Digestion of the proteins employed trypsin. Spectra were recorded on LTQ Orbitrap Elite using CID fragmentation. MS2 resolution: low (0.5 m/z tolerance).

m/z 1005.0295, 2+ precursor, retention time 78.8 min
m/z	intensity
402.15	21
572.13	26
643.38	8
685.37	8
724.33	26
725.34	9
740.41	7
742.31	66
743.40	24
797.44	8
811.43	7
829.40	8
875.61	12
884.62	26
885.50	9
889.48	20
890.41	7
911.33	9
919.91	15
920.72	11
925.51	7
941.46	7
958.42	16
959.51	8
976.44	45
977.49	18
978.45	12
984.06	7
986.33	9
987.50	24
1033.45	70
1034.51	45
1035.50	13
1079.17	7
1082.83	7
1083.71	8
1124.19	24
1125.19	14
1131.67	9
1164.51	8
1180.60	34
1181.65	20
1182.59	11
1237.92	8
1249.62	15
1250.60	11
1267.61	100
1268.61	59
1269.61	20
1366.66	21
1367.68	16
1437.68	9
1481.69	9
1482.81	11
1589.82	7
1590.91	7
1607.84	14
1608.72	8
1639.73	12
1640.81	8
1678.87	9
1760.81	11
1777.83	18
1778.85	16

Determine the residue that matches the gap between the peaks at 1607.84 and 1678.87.
The spacing of 71.03 matches alanine (A), whose residue mass is 71.04.

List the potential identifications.
- GLAQGTDVSFGSFGLK[Acetyl]AVGR, 90%

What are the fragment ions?
402.15,y4
572.13,y5
643.38,b7
685.37,y6
724.33,b8-H2O or y7-H2O
742.31,b8 or y7
829.40,b9
884.62,y17^2
889.48,y8
890.41,y8 iso1
919.91,y18^2
958.42,b10-H2O
976.44,b10 or y9
1033.45,y10 or b11
1180.60,y11
1181.65,y11 iso1
1249.62,y12-H2O
1267.61,y12
1268.61,y12 iso1
1366.66,y13
1367.68,y13 iso1
1437.68,b15
1481.69,y14
1589.82,b16-H2O
1590.91,b16-NH3
1607.84,b16
1608.72,b16 iso1
1639.73,y16
1640.81,y16 iso1
1678.87,b17
1760.81,b18-NH3
1777.83,b18
1778.85,b18 iso1

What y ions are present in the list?
y4, y5, y6, y8, y11, y12, y13, y14, y16, y17 and y18.

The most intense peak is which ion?
m/z 1267.61 represents y12, namely the last 12 residues (SFGSFGLKAVGR), charge 1+.

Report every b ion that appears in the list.
b7, b9, b15, b16, b17 and b18.